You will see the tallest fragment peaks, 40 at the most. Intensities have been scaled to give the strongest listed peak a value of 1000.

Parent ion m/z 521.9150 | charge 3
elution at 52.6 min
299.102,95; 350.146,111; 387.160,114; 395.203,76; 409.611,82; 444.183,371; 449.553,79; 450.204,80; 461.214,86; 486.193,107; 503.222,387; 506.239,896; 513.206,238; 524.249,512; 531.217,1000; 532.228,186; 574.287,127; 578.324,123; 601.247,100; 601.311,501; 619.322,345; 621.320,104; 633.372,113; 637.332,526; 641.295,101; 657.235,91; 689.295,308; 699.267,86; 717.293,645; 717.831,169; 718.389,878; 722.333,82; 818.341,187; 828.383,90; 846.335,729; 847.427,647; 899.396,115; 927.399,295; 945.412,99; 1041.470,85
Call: RDDGSWEVIE[-18.0106]GYR
Est. probability: 30%
Measured neutral mass: 1562.723 Da
Matched peaks:
350.146	b6-18^2
387.160	b3
395.203	y3
444.183	b4
503.222	a5
506.239	y4
513.206	b5-18
531.217	b5
601.311	y5-18
619.322	y5
689.295	a6
717.293	b6
718.389	y6
818.341	a7
846.335	b7
847.427	y7
927.399	b8-18
945.412	b8
1041.470	b9-17

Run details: organism=Homo sapiens. Sample conditions: material: cerebral cortex; clinical group: chronic traumatic encephalopathy; extract: sarkosyl-insoluble fraction. The digest was prepared with trypsin. Measured on timsTOF Pro.